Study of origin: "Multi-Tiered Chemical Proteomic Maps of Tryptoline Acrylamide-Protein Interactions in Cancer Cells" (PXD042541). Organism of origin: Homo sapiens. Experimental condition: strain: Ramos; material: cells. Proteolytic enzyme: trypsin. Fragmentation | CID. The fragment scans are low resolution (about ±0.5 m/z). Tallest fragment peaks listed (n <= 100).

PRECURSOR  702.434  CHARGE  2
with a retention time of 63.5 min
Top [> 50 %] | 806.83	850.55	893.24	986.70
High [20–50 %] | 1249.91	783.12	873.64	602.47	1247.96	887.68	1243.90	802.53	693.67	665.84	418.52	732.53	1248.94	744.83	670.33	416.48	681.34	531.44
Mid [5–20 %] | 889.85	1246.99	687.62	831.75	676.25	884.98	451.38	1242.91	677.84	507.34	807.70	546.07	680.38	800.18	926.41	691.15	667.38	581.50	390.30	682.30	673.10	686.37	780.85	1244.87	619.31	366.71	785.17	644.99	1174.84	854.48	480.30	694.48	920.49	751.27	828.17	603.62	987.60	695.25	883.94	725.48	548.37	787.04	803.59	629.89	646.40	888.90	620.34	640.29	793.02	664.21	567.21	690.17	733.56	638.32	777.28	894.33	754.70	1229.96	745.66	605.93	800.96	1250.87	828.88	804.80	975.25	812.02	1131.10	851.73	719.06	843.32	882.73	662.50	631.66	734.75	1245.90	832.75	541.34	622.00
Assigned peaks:
| m/z | ion |
|---|---|
| 802.53 | y7+ |
| 873.64 | y8+ |
| 986.70 | y9+ |
| 418.52 | b1+ |
| 531.44 | b2+ |
| 1229.96 | b9+ |
| 390.30 | a1+ |
| 602.47 | y5+ or b3+ |
| 693.67 | prec-H2O++ |
| 803.59 | y7+ iso1 |
| 987.60 | y9+ iso1 |
Possible identities:
  [TMTpro]-LLAAEQTVVR | fairly confident
PTMs: a TMTpro tag on the N-terminus | Molecular formula: C56[13C]7H111N15[15N]2O18 | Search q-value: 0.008 | Neutral mass: 1402.853 Da